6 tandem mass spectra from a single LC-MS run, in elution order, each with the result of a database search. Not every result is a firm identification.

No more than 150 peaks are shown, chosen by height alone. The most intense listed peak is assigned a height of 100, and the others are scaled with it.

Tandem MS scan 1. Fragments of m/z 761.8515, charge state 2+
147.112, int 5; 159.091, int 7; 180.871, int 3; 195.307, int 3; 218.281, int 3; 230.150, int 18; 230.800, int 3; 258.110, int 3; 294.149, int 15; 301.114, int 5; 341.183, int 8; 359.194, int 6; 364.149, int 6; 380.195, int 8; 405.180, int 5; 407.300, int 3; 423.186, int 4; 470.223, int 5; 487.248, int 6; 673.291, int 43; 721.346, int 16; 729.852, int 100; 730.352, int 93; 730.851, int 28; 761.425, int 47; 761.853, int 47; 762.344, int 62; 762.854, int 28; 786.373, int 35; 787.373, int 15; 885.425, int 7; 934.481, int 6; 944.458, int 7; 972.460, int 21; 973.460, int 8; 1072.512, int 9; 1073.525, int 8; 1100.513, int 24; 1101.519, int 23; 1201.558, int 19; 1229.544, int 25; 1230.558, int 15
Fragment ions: 147.112: y1 +K, 294.149: y2 +M[+15.9949], 423.186: y3 +E, 673.291: b6, 786.373: b7 +L, 972.460: b8 +W, 1100.513: b9 +Q, 1229.544: b10 +E, 230.150: y2-64, 359.194: y3-64, 405.180: y3-18, 487.248: y4-64, 944.458: a8, 1072.512: a9, 1201.558: a10, 729.852: prec-64(2+), 761.853: prec(2+), 258.110: int(QE), 301.114: int(EGN), 159.091: immonium W, 730.352: prec-64(2+) M+1, 730.851: prec-64(2+) M+2, 787.373: b7 M+1, 973.460: b8 M+1, 1101.519: b9 M+1, 1230.558: b10 M+1
Peptide call: TREGNDLWQEM[+15.9949]K (99%)
Cleavages seen: 6 of 11; Protein: ATP synthase subunit beta (atpD, Q6MGM7); Species: Bdellovibrio bacteriovorus

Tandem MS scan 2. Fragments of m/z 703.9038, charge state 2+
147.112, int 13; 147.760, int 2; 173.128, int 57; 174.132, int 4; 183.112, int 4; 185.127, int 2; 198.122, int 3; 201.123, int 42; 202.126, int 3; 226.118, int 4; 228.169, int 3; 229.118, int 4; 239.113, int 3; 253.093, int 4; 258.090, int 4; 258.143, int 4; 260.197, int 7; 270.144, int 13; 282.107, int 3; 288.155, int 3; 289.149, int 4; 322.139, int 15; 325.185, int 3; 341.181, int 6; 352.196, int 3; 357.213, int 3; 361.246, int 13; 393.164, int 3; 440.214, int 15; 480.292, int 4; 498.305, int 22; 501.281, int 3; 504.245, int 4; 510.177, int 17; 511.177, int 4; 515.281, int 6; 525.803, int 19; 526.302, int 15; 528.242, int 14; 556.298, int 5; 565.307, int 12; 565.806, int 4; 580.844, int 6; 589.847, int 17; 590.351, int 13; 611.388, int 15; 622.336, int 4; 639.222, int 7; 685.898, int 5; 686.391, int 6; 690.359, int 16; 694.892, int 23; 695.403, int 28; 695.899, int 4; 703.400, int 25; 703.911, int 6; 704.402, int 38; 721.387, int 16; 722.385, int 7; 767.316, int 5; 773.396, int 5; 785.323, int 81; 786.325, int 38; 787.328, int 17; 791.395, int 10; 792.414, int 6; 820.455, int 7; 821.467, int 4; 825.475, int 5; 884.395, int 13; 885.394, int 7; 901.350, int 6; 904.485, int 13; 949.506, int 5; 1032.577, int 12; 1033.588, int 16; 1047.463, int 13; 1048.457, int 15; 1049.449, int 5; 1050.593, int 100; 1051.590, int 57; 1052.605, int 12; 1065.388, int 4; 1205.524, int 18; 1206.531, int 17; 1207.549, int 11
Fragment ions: 147.112: y1 +K, 260.197: y2 +L, 361.246: y3 +T, 498.305: y4 +H, 611.388: y5 +I, 825.475: y7 +VD, 1050.593: y9 +PQ, 525.803: y9(2+), 589.847: y10(2+) +K, 229.118: b2 +EV, 357.213: b3 +K, 480.292: y4-18, 1032.577: y9-18, 580.844: y10-18(2+), 622.336: b11-17(2+), 201.123: a2, 694.892: prec-18(2+), 198.122: int(PQ-28), 226.118: int(PQ), 228.169: int(VK), 239.113: int(HT), 325.185: int(PQV), 352.196: int(IHT), 440.214: int(PQVD), 690.359: int(PQVDIH), 202.126: a2 M+1, 526.302: y9(2+) M+1, 590.351: y10(2+) M+1, 1033.588: y9-18 M+1, 1051.590: y9 M+1
Peptide call: EVKPQVDIHTLK (99%)
Cleavages seen: 8 of 11; Protein: Adenosylhomocysteinase (ahcY, Q6MNC0); Species: Bdellovibrio bacteriovorus
Likely co-fragmented peptide: SISAYVPC[+57.0215]HDEK [z=2] - 288.155: b3, 528.242: y4, 785.323: y6, 884.395: y7, 1047.463: y8, 1205.524: y10

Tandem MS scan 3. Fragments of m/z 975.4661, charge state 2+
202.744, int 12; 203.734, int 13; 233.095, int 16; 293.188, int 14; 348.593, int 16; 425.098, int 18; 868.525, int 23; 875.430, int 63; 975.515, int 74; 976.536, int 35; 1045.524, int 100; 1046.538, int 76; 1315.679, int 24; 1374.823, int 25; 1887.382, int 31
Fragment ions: 875.430: y9, 1045.524: y11 +GI, 1315.679: y14 +GNV, 233.095: b2 +MT
Peptide call: MTVDTSGNVGIGQATDANAK (60%)

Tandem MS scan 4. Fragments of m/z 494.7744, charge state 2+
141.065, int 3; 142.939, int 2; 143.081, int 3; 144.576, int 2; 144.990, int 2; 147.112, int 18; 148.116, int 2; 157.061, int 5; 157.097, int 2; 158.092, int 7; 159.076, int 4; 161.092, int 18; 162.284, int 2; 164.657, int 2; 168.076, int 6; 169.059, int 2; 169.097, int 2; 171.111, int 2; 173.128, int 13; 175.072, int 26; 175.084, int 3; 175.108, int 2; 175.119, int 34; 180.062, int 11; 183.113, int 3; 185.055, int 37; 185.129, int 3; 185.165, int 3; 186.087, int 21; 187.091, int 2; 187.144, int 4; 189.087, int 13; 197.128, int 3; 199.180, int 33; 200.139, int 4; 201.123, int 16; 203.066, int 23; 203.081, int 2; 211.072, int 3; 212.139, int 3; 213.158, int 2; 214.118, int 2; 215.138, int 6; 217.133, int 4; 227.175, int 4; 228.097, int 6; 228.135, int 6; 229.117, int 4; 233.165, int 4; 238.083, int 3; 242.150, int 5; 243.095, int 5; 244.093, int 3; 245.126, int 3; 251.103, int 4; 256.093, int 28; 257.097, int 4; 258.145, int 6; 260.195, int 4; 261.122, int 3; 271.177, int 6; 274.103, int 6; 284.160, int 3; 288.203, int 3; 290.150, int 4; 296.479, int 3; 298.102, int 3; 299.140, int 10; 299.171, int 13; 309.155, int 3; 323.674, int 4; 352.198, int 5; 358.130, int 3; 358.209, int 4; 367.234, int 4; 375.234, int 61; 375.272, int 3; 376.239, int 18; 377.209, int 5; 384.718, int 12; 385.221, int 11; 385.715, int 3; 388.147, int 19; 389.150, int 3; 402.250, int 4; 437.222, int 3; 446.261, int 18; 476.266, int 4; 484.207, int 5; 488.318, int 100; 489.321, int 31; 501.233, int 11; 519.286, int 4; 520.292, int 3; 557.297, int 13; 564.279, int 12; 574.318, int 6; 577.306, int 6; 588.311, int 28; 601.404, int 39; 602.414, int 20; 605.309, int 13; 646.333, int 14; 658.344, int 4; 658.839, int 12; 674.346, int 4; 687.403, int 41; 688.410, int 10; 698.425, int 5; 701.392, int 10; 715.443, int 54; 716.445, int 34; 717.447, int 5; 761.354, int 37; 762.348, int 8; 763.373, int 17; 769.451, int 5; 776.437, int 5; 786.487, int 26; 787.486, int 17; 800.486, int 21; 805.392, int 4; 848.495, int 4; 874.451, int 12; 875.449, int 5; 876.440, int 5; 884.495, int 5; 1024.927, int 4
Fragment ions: 175.119: y1 +R, 288.203: y2 +I, 375.234: y3 +S, 488.318: y4 +I, 601.404: y5 +I, 715.443: y6 +N, 786.487: y7 +A, 203.066: b2 +DS, 274.103: b3 +A, 388.147: b4 +N, 501.233: b5 +I, 158.092: y1-17, 271.177: y2-17, 358.209: y3-17, 698.425: y6-17, 769.451: y7-17, 185.055: b2-18, 256.093: b3-18, 484.207: b5-17, 175.072: a2, 141.065: int(SA-18), 159.076: int(SA), 173.128: int(IS-28), 183.113: int(IS-18), 186.087: int(AN), 199.180: int(II-28), 200.139: int(NI-28), 201.123: int(IS), 227.175: int(II), 228.135: int(NI), 299.171: int(ANI), 187.091: int(AN) M+1, 257.097: b3-18 M+1, 376.239: y3 M+1, 389.150: b4 M+1, 489.321: y4 M+1, 716.445: y6 M+1, 717.447: y6 M+2, 787.486: y7 M+1
Peptide call: DSANIISIR (99%)
Cleavages seen: 7 of 8; Protein: UTP--glucose-1-phosphate uridylyltransferase (B9G79_00795, A0A1Z3N402); Species: Bdellovibrio bacteriovorus
Likely co-fragmented peptide: TSILQGLEK [z=2] - 147.112: y1, 189.087: b2, 446.261: y4, 574.318: y5, 687.403: y6, 800.486: y7

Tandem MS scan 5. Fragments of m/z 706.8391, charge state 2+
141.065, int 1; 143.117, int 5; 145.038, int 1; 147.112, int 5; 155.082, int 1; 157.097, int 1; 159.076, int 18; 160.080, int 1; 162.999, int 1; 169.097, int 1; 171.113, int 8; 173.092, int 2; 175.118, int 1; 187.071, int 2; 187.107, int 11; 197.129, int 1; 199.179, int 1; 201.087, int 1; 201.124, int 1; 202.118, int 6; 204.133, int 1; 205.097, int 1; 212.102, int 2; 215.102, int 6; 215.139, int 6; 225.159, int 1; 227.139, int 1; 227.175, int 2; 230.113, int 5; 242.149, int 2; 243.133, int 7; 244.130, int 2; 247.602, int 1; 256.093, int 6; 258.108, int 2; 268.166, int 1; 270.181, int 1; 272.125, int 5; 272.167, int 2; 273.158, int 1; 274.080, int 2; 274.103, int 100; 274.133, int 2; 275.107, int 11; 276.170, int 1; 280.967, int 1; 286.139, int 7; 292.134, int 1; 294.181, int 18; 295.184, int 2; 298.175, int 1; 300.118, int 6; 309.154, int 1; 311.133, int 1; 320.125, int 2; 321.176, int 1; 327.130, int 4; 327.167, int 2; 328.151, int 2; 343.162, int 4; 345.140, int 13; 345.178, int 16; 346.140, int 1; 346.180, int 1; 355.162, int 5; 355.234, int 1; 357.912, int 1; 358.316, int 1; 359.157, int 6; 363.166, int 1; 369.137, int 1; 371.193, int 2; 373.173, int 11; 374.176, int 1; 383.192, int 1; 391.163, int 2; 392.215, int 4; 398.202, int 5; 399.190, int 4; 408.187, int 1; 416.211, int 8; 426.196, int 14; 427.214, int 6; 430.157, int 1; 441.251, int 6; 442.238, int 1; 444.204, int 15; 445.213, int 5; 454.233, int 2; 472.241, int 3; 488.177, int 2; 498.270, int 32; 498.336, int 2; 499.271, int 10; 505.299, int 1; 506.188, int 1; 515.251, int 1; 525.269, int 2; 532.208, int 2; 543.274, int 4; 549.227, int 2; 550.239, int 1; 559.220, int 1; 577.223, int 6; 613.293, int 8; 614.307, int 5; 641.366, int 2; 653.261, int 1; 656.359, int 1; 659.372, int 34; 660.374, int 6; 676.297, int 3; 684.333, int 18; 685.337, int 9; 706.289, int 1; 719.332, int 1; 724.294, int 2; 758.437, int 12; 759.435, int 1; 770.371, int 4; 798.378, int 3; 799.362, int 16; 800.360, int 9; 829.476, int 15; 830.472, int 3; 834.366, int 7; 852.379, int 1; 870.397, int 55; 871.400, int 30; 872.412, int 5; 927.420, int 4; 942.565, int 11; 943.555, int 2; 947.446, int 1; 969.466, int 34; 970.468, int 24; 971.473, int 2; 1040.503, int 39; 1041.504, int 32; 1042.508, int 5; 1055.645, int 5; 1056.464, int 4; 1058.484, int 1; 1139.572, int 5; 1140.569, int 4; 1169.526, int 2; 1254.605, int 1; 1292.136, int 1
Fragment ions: 147.112: y1 +K, 294.181: y2 +F, 441.251: y3 +F, 498.270: y4 +G, 613.293: y5 +D, 684.333: y6 +A, 799.362: y7 +D, 870.397: y8 +A, 969.466: y9 +V, 1040.503: y10 +A, 1139.572: y11 +V, 1254.605: y12 +D, 159.076: b2 +TG, 274.103: b3 +D, 373.173: b4 +V, 444.204: b5 +A, 543.274: b6 +V, 614.307: b7 +A, 276.170: y2-18, 852.379: y8-18, 141.065: b2-18, 256.093: b3-18, 355.162: b4-18, 426.196: b5-18, 525.269: b6-18, 345.178: a4, 416.211: a5, 143.117: int(VA-28), 171.113: int(VA), 187.071: int(AD), 187.107: int(DV-28), 205.097: int(GF), 215.102: int(DV), 242.149: int(AVA), 258.108: int(ADA), 270.181: int(VAV), 272.125: int(GDV), 286.139: int(DVA), 320.125: int(DGF), 343.162: int(GDVA), 391.163: int(ADGF), 160.080: b2 M+1, 275.107: b3 M+1, 295.184: y2 M+1, 346.180: a4 M+1, 374.176: b4 M+1, 499.271: y4 M+1, 685.337: y6 M+1, 800.360: y7 M+1, 871.400: y8 M+1, 970.468: y9 M+1, 971.473: y9 M+2, 1041.504: y10 M+1, 1042.508: y10 M+2, 1140.569: y11 M+1
Peptide call: TGDVAVADADGFFK (99%)
Cleavages seen: 12 of 13; Protein: Long-chain-fatty-acid--CoA ligase (fadD, Q6MM42); Species: Bdellovibrio bacteriovorus
Likely co-fragmented peptide: TGAELLAVPGIASSK [z=2] - 230.113: b3, 321.176: y3, 359.157: b4, 392.215: y4, 472.241: b5, 505.299: y5, 656.359: b7, 659.372: y7, 758.437: y8, 829.476: y9, 942.565: y10, 1055.645: y11

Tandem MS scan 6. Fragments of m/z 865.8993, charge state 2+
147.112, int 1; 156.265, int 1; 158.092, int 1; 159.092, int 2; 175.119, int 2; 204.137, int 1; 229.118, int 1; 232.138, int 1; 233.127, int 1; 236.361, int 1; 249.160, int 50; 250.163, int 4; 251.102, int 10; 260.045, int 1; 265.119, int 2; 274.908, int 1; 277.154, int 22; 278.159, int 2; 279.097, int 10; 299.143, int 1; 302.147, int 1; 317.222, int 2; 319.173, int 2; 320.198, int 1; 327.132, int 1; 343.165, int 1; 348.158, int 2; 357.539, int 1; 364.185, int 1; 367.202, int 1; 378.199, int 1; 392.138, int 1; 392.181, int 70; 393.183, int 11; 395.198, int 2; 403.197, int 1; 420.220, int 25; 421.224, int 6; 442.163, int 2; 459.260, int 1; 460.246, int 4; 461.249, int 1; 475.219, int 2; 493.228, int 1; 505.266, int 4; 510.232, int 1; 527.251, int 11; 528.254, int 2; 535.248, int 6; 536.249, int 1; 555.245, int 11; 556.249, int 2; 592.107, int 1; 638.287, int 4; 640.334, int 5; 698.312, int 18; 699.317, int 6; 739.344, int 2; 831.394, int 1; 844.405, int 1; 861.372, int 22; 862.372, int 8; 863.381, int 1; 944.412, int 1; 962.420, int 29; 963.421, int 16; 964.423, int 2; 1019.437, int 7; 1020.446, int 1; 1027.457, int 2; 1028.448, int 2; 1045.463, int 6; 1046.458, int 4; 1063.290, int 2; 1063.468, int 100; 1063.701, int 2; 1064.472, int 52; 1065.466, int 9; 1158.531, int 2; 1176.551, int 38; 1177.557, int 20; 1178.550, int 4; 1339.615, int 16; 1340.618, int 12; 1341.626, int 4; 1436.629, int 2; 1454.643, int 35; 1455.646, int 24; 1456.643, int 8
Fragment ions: 175.119: y1 +R, 232.138: y2 +G, 319.173: y3 +S, 420.220: y4 +T, 535.248: y5 +D, 698.312: y6 +Y, 861.372: y7 +Y, 962.420: y8 +T, 1063.468: y9 +T, 1176.551: y10 +I, 1339.615: y11 +Y, 1454.643: y12 +D, 277.154: b2 +YL, 392.181: b3 +D, 555.245: b4 +Y, 158.092: y1-17, 302.147: y3-17, 403.197: y4-17, 944.412: y8-18, 1045.463: y9-18, 1436.629: y12-18, 249.160: a2, 364.185: a3, 527.251: a4, 229.118: int(LD), 251.102: int(DY-28), 265.119: int(TY), 279.097: int(DY), 327.132: int(YY), 378.199: int(YIT), 442.163: int(YYD), 493.228: int(DYIT), 505.266: int(LDYI), 250.163: a2 M+1, 278.159: b2 M+1, 393.183: b3 M+1, 421.224: y4 M+1, 528.254: a4 M+1, 536.249: y5 M+1, 556.249: b4 M+1, 699.317: y6 M+1, 862.372: y7 M+1, 863.381: y7 M+2, 963.421: y8 M+1, 964.423: y8 M+2, 1046.458: y9-18 M+1, 1064.472: y9 M+1, 1065.466: y9 M+2, 1177.557: y10 M+1, 1178.550: y10 M+2, 1340.618: y11 M+1, 1341.626: y11 M+2, 1455.646: y12 M+1, 1456.643: y12 M+2
Peptide call: YLDYITTYYDTSGR (99%)
Cleavages seen: 12 of 13; Protein: HD-GYP domain-containing protein (Bd1762, Q6MM79); Species: Bdellovibrio bacteriovorus

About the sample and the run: Recorded for this sample: organism: Bdellovibrio bacteriovorus; material: cells; extract: whole cell extract; method: Q Exactive, HCD, 120 min gradient. Protein digestion was performed with trypsin. Fragmentation was done with HCD.